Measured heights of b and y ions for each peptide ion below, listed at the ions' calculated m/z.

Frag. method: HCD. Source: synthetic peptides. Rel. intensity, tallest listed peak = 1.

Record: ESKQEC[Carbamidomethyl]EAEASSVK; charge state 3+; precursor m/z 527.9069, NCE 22
- [980.435, 0.020] [y(9)]
- [962.388, 0.010] [b(8)]
- [891.351, 0.030] [b(7)]
- [820.405, 0.260] [y(8)]
- [762.309, 0.020] [b(6)]
- [726.835, 0.070] [y(13) 2+]
- [691.362, 0.790] [y(7)]
- [683.319, 0.110] [y(12) 2+]
- [620.325, 1.000] [y(6)]
- [619.272, 0.010] [y(11) 2+]
- [581.738, 0.020] [b(10) 2+]
- [555.243, 0.020] [y(10) 2+]
- [546.219, 0.080] [b(9) 2+]
- [491.282, 0.660] [y(5)]
- [490.721, 0.170] [y(9) 2+]
- [481.698, 0.130] [b(8) 2+]
- [446.179, 0.100] [b(7) 2+]
- [420.245, 0.230] [y(4)]
- [410.706, 0.020] [y(8) 2+]
- [381.658, 0.040] [b(6) 2+]
- [346.185, 0.190] [y(7) 2+]
- [333.213, 0.050] [y(3)]
- [310.666, 0.050] [y(6) 2+]
- [246.181, 0.020] [y(2)]
- [246.145, 0.020] [y(5) 2+]
- [217.082, 0.020] [b(2)]
- [173.092, 0.010] [b(3) 2+]
- [147.113, 0.040] [y(1)]

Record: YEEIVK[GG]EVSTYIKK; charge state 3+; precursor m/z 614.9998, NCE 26
- [1209.684, 0.040] [y(9)]
- [1005.489, 0.050] [b(7)]
- [967.546, 0.100] [y(8)]
- [876.446, 0.030] [b(6)]
- [840.464, 0.390] [y(13) 2+]
- [838.503, 0.100] [y(7)]
- [775.943, 1.000] [y(12) 2+]
- [739.435, 0.280] [y(6)]
- [711.422, 0.210] [y(11) 2+]
- [654.880, 0.250] [y(10) 2+]
- [652.403, 0.060] [y(5)]
- [634.308, 0.060] [b(5)]
- [605.346, 0.160] [y(9) 2+]
- [535.240, 0.070] [b(4)]
- [484.277, 0.030] [y(8) 2+]
- [422.156, 0.140] [b(3)]
- [419.755, 0.030] [y(7) 2+]
- [293.113, 0.350] [b(2)]
- [275.208, 0.040] [y(2)]
- [147.113, 0.050] [y(1)]

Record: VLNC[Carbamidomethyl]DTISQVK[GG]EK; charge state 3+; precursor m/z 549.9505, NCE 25
- [1161.611, 0.110] [y(9)]
- [1046.584, 0.110] [y(8)]
- [1031.483, 0.070] [b(9)]
- [945.536, 0.110] [y(7)]
- [832.452, 1.000] [y(6)]
- [816.392, 0.160] [b(7)]
- [774.888, 0.310] [y(12) 2+]
- [751.369, 0.090] [b(12) 2+]
- [745.420, 0.320] [y(5)]
- [718.346, 0.890] [y(11) 2+]
- [703.308, 0.500] [b(6)]
- [661.324, 0.220] [y(10) 2+]
- [617.362, 0.580] [y(4)]
- [602.260, 0.120] [b(5)]
- [581.309, 0.060] [y(9) 2+]
- [518.293, 0.650] [y(3)]
- [416.730, 0.330] [y(6) 2+]
- [373.214, 0.060] [y(5) 2+]
- [309.184, 0.050] [y(4) 2+]
- [276.155, 0.210] [y(2)]
- [213.160, 0.510] [b(2)]
- [147.113, 0.190] [y(1)]

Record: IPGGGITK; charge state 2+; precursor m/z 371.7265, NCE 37
- [629.362, 0.270] [y(7)]
- [532.309, 1.000] [y(6)]
- [475.287, 0.170] [y(5)]
- [418.266, 0.070] [y(4)]
- [382.208, 0.340] [b(5)]
- [361.245, 0.060] [y(3)]
- [315.184, 0.370] [y(7) 2+]
- [248.160, 0.680] [y(2)]
- [211.144, 0.030] [b(2)]
- [147.113, 0.320] [y(1)]

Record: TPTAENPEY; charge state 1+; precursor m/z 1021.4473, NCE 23
- [920.400, 0.030] [y(8)]
- [840.373, 0.200] [b(8)]
- [823.347, 0.070] [y(7)]
- [722.299, 0.040] [y(6)]
- [711.331, 0.050] [b(7)]
- [651.262, 0.040] [y(5)]
- [614.278, 1.000] [b(6)]
- [522.219, 0.200] [y(4)]
- [500.235, 0.180] [b(5)]
- [408.177, 0.270] [y(3)]
- [371.193, 0.040] [b(4)]
- [199.108, 0.010] [b(2)]

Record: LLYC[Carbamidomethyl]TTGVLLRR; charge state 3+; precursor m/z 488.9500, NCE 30
- [676.379, 0.240] [y(11) 2+]
- [619.837, 1.000] [y(10) 2+]
- [538.306, 0.250] [y(9) 2+]
- [458.290, 0.100] [y(8) 2+]
- [407.767, 0.020] [y(7) 2+]
- [227.175, 0.140] [b(2)]
- [175.119, 0.040] [y(1)]